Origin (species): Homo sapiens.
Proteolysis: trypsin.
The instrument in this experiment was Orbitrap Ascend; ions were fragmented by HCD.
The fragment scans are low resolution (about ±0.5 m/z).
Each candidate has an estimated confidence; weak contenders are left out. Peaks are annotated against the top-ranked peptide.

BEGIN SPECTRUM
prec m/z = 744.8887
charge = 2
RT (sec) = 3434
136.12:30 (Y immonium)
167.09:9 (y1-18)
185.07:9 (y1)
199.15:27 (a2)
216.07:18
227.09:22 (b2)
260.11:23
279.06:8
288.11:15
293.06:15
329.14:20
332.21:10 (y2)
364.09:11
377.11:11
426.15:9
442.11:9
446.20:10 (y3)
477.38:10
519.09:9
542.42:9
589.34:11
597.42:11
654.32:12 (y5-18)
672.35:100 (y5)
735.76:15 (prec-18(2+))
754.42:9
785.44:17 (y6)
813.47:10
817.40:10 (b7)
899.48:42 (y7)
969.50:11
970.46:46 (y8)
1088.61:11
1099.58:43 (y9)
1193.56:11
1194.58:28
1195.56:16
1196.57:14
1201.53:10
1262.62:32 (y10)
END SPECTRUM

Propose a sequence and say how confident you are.
1) LLYEANLPENFR(+10)	0.99

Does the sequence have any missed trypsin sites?
No.

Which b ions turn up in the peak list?
b2 and b7.

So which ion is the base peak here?
m/z 672.35, ion y5, the last 5 residues (PENFR), charge 1+.